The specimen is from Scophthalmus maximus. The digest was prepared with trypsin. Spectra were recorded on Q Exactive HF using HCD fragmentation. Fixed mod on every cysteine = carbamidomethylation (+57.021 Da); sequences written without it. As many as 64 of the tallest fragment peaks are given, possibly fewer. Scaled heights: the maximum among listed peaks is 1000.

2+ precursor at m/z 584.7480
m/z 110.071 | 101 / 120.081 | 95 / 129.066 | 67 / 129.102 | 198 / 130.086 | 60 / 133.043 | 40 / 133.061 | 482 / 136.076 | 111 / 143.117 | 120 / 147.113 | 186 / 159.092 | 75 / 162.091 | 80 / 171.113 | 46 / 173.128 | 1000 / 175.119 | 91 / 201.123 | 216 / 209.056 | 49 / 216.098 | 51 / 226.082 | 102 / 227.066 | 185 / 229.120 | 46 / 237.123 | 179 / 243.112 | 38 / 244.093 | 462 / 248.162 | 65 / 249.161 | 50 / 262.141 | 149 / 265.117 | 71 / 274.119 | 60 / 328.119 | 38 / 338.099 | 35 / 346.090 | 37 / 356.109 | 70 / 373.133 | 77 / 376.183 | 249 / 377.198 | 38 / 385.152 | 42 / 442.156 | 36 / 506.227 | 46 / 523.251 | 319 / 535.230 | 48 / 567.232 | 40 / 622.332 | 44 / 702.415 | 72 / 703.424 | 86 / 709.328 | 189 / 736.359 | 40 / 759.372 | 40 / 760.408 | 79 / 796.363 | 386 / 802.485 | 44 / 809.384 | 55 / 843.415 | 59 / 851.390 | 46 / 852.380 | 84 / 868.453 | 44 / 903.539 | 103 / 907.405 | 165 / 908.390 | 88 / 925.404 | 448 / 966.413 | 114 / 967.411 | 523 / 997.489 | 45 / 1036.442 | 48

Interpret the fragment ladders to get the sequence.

Converting the precursor at m/z 584.7480 (2+) to neutral mass gives 1167.481 Da.

From a start of water plus a proton (19.018), the y ions read from the C-terminal end:
y1 147.113: +128.095 = K
y2 262.141: +115.028 = D
y3 376.183: +114.042 = N
y4 523.251: +147.068 = F
y5 709.328: +186.077 = W
y6 796.363: +87.035 = S
y7 925.404: +129.041 = E
Subtracting the last y ion from MH+: 243.08 = maybe D + Q, or E + N, or G + W; order not shown

b ladder, starting at 1.007 for a proton, read from the N-terminus:
b2 244.093: +243.086 = maybe D + Q, or E + N, or G + W; order not shown
b3 373.133: +129.040 = E

Result: <gap 243.086>ESWFNDK, incomplete where a mass is shown.

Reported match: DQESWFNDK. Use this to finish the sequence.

Gap 243.086 -> DQ (243.086)
Total: 1167.483 Da calculated, 1167.481 Da from the precursor.

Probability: 99%
Fragment annotation:
120.081,imm. F
129.102,y1-H2O
130.086,y1-NH3
147.113,y1
159.092,imm. W
216.098,a2
226.082,b2-H2O
227.066,b2-NH3
244.093,b2
262.141,y2
274.119,int. SW
356.109,b3-NH3
373.133,b3
376.183,y3
442.156,b4-H2O
506.227,y4-NH3
523.251,y4
535.230,int. SWFN
709.328,y5
796.363,y6
925.404,y7
1036.442,y8-NH3